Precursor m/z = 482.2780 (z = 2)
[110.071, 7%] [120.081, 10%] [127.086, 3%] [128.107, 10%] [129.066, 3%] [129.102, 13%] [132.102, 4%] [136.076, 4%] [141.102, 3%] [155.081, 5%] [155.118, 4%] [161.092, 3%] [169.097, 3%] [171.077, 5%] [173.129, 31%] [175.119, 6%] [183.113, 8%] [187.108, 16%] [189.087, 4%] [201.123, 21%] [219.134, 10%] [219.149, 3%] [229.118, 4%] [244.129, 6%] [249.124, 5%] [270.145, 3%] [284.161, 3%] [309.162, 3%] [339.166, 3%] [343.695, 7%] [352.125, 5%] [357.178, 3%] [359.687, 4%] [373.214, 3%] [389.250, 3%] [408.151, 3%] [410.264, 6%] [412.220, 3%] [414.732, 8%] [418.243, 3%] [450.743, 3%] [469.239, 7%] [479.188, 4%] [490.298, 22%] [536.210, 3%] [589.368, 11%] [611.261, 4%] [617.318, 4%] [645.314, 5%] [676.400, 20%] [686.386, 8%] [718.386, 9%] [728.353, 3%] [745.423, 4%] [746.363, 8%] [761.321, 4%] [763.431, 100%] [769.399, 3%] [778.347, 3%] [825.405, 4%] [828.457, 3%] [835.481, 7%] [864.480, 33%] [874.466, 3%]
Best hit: VTSSVTTLR
Assignment confidence: high, 99%
Chemical formula: C40H74N12O15 | Calculated monoisotopic mass: 962.5397 Da | Precursor mass error: +1.9 ppm | From protein: Hereditary hemochromatosis protein (HFE, Q30201) | Position in protein: 216-224
Ion assignments:
[110.071, 7%] [unknown] [120.081, 10%] [unknown] [127.086, 3%] [unknown] [128.107, 10%] [unknown] [129.066, 3%] [unknown] [129.102, 13%] [unknown] [132.102, 4%] [unknown] [136.076, 4%] [unknown] [141.102, 3%] [unknown] [155.081, 5%] [unknown] [155.118, 4%] [unknown] [161.092, 3%] [int TS-CO] [169.097, 3%] [int SV-H2O] [171.077, 5%] [int TS-H2O] [173.129, 31%] [a2] [175.119, 6%] [y1] [183.113, 8%] [b2-H2O] [187.108, 16%] [int SV] [189.087, 4%] [int TS] [201.123, 21%] [b2] [219.134, 10%] [unknown] [219.149, 3%] [unknown] [229.118, 4%] [unknown] [244.129, 6%] [unknown] [249.124, 5%] [unknown] [270.145, 3%] [b3-H2O] [284.161, 3%] [unknown] [309.162, 3%] [unknown] [339.166, 3%] [unknown] [343.695, 7%] [unknown] [352.125, 5%] [unknown] [357.178, 3%] [b4-H2O] [359.687, 4%] [unknown] [373.214, 3%] [y7-H2O(2+)] [389.250, 3%] [y3] [408.151, 3%] [unknown] [410.264, 6%] [unknown] [412.220, 3%] [unknown] [414.732, 8%] [unknown] [418.243, 3%] [unknown] [450.743, 3%] [unknown] [469.239, 7%] [unknown] [479.188, 4%] [unknown] [490.298, 22%] [y4] [536.210, 3%] [unknown] [589.368, 11%] [y5] [611.261, 4%] [unknown] [617.318, 4%] [unknown] [645.314, 5%] [unknown] [676.400, 20%] [y6] [686.386, 8%] [unknown] [718.386, 9%] [unknown] [728.353, 3%] [unknown] [745.423, 4%] [y7-H2O] [746.363, 8%] [unknown] [761.321, 4%] [unknown] [763.431, 100%] [y7] [769.399, 3%] [unknown] [778.347, 3%] [unknown] [825.405, 4%] [unknown] [828.457, 3%] [unknown] [835.481, 7%] [unknown] [864.480, 33%] [y8] [874.466, 3%] [unknown]

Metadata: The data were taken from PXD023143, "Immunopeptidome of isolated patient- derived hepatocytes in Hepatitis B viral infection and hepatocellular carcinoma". Species sampled: Homo sapiens. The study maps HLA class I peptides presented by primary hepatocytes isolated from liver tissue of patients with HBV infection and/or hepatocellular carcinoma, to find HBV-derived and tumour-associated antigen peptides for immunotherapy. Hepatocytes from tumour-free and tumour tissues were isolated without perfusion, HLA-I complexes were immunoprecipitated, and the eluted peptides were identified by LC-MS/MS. Experimental condition: extract: HLA-I bound peptides (immunoprecipitation). Note that the peptides were measured with no protease digestion. MS2 spectra: HCD, acquired on Orbitrap Fusion Lumos.